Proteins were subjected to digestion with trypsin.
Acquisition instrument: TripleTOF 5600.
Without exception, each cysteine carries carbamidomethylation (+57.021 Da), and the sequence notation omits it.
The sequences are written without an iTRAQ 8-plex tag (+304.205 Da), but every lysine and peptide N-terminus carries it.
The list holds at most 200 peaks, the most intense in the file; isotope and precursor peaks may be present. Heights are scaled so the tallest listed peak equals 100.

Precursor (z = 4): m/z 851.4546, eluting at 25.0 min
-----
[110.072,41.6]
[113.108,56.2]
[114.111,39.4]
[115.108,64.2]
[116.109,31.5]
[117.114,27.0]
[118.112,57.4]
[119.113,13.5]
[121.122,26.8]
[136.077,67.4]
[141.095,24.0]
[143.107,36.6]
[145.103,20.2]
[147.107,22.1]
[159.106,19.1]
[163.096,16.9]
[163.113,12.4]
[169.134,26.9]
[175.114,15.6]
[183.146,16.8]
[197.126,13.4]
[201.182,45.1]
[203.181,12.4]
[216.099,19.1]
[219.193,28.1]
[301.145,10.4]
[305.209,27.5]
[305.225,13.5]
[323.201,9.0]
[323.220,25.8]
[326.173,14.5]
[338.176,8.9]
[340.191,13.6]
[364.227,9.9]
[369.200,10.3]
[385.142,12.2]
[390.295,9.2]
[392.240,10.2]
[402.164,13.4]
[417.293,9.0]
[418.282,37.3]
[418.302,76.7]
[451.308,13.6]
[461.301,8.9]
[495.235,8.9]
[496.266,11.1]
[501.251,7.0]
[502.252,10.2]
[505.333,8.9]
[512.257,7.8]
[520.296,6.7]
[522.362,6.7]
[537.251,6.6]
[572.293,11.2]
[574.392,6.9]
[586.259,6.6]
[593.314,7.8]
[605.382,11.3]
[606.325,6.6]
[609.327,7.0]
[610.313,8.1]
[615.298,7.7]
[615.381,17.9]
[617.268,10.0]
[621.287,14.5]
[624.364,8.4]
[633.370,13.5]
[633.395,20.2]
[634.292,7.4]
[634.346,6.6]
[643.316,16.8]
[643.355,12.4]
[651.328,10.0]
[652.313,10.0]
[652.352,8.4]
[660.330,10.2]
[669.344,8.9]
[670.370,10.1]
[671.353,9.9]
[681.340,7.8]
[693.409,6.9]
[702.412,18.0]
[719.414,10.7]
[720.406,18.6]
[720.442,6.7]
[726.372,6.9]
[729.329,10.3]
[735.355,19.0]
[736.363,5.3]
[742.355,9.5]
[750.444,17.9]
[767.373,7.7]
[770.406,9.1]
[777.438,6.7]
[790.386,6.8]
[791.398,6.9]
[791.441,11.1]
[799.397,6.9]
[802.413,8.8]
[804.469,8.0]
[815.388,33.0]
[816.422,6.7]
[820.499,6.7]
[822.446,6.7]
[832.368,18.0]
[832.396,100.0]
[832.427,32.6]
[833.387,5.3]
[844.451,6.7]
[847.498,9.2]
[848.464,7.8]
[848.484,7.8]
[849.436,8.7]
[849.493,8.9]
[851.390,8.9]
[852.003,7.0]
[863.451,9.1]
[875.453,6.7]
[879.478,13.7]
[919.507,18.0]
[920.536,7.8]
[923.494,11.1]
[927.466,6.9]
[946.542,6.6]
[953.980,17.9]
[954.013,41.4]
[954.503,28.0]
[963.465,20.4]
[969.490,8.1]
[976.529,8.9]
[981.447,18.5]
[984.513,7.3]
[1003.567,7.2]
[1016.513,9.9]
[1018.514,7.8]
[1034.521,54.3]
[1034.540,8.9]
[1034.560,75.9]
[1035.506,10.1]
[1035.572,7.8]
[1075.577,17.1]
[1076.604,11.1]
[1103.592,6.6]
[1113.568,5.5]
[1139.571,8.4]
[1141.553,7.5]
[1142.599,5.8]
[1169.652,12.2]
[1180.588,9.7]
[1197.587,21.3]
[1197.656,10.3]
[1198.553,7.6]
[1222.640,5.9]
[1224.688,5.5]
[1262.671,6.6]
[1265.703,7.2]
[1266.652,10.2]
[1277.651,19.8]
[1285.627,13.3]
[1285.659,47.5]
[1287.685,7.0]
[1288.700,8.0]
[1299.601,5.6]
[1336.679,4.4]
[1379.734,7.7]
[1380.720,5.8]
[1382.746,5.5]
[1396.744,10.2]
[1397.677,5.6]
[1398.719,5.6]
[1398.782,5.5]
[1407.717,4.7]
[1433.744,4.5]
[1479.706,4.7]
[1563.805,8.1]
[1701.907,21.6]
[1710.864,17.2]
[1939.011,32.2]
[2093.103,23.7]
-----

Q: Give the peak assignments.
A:
| m/z | ion |
|---|---|
| 338.176 | y2 +RY |
| 501.251 | y3 +Y |
| 735.355 | y5 +PH |
| 832.396 | y6 +P |
| 791.441 | y10++ |
| 1710.864 | y11 +E |
| 954.013 | y13++ +PV |
| 2093.103 | y15 +SV |
| 1103.592 | y16++ +I |
| 418.302 | b1 +L |
| 505.333 | b2 +S |
| 633.395 | b3 +Q |
| 720.406 | b4 +S |
| 848.484 | b5 +Q |
| 919.507 | b6 +A |
| 1034.540 | b7 +D |
| 1197.587 | b8 +Y |
| 621.287 | y4-NH3 |
| 815.388 | y6-NH3 |
| 615.381 | b3-H2O |
| 702.412 | b4-H2O |
| 1016.513 | b7-H2O |
| 1180.588 | b8-NH3 |
| 390.295 | a1 |
| 605.382 | a3 |
| 495.235 | internal PPHY |
| 750.444 | internal GPYK |
| 110.072 | Imm-H |
| 136.077 | Imm-Y |
| 305.209 | tag ion |
| 113.108 | reporter |
| 114.111 | reporter |
| 115.108 | reporter |
| 116.109 | reporter |
| 117.114 | reporter |
| 118.112 | reporter |
| 119.113 | reporter |
| 121.122 | reporter |
| 736.363 | y5 isotope |

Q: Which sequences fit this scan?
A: LSQSQADYISVPVEGPYKPPHYRY, high